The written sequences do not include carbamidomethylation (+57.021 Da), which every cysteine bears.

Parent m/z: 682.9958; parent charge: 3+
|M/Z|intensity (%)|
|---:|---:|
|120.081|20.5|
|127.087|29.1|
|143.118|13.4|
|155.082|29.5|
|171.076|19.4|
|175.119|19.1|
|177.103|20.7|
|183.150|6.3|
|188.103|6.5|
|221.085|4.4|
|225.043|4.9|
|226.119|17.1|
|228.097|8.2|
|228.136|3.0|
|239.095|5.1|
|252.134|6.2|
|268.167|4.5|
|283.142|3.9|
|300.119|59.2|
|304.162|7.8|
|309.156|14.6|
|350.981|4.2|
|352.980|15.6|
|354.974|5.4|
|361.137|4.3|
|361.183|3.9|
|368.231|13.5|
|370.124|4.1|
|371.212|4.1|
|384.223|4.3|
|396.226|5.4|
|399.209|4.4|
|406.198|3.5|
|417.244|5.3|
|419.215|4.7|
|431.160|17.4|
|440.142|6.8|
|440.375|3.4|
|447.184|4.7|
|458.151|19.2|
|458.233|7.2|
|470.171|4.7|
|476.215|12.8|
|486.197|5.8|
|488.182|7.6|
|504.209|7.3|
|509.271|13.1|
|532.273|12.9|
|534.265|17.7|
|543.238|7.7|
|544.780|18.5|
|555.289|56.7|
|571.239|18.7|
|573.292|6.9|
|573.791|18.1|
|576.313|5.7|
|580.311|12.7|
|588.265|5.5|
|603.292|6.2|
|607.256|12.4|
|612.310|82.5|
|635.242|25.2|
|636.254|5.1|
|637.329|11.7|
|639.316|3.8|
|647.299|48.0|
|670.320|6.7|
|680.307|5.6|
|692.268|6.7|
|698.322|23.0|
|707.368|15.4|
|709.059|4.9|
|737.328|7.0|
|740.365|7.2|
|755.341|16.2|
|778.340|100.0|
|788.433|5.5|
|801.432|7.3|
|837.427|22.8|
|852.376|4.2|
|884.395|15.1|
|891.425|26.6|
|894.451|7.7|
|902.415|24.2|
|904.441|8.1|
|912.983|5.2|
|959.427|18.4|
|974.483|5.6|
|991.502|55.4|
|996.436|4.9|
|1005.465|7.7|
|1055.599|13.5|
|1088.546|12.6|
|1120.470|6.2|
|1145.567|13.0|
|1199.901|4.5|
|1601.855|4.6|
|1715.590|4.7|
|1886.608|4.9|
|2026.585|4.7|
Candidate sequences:
  GFPGEM[+15.9949]GPIGPPGPQGPPGER, probability 95%
Elemental formula: C90H135N25O28S
Share of listed intensity explained: 40%
Bonds covered: 14 of 20
Neutral mass: 2045.966 Da
Matched peaks:
immonium F: 120.08
y1: 175.12
a2: 177.10
int(GPP): 252.13
int(GPI): 268.17
int(GPQ): 283.14
y2: 304.16
int(GPPG): 309.16
y3: 361.18
y8^2+: 419.22
int(PGEM[+15.9949]): 431.16
y4: 458.23
int(PGEM[+15.9949]G): 488.18
int(PPGPQG): 534.27
y11^2+: 544.78
y5: 555.29
y12^2+: 573.29
a6: 607.26
y6: 612.31
b6: 635.24
b7: 692.27
y7: 740.37
y8: 837.43
b9-H2O: 884.40
y9: 894.45
b9: 902.42
b10: 959.43
y10-NH3: 974.48
y10: 991.50
y11: 1088.55
y12: 1145.57

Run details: Organism(s): Homo sapiens. The peptides come from proteins digested with trypsin. Frag. method: HCD.